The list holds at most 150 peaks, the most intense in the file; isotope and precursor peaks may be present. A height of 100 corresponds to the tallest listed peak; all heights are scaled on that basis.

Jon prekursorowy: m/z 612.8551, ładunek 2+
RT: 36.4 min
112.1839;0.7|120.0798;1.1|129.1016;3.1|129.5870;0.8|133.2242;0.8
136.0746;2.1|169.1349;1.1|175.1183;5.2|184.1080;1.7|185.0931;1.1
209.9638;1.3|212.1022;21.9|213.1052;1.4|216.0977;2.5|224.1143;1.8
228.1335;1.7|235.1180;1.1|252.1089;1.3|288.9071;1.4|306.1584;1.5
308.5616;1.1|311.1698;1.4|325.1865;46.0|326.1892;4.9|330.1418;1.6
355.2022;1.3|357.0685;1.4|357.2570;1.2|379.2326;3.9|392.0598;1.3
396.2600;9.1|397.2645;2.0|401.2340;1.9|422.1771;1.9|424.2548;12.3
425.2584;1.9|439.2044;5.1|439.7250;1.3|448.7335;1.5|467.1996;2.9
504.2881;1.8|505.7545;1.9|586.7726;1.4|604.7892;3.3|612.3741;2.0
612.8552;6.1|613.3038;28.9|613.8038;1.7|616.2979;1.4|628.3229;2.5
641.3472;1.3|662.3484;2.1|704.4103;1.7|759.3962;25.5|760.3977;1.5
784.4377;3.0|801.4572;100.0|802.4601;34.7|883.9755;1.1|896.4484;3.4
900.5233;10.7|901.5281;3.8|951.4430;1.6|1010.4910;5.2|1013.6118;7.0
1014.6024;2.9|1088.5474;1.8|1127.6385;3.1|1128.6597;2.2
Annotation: y1 = 175.1183; a2 = 184.1080; internal PS = 185.0931; b2 = 212.1022; b2 isotope = 213.1052; internal NL = 228.1335; b3 = 325.1865; b3 isotope = 326.1892; a4 = 396.2600; a4 isotope = 397.2645; y7(2+) = 401.2340; b4 = 424.2548; b4 isotope = 425.2584; y4 = 504.2881; precursor(2+) = 612.8552; y6 = 704.4103; y7-NH3 = 784.4377; y7 = 801.4572; y7 isotope = 802.4601; y8 = 900.5233; y8 isotope = 901.5281; y9 = 1013.6118; y10 = 1127.6385
Proposed peptides:
- PNLVPSISNKR, 99%
Modifications: none
Calculated mass: 1223.6986 Da
Error: -2.4 ppm
Intensity explained: 67%
Bonds covered: 7 of 10
From protein: Cytochrome c oxidase subunit 5B, mitochondrial (COX5B, P10606)
Protein positions: 77-87
Protein's organism: Homo sapiens
Specificity: one end was not made by the enzyme
Order not shown by the fragments: S6-I7, S8-K10

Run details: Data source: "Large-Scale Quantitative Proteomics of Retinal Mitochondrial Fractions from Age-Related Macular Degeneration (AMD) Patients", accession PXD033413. organism=Homo sapiens. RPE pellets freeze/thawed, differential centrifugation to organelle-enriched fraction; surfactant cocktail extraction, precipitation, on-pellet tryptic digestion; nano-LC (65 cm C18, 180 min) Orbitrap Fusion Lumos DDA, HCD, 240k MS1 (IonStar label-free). For digestion, trypsin was used. The instrument used was Orbitrap Fusion Lumos.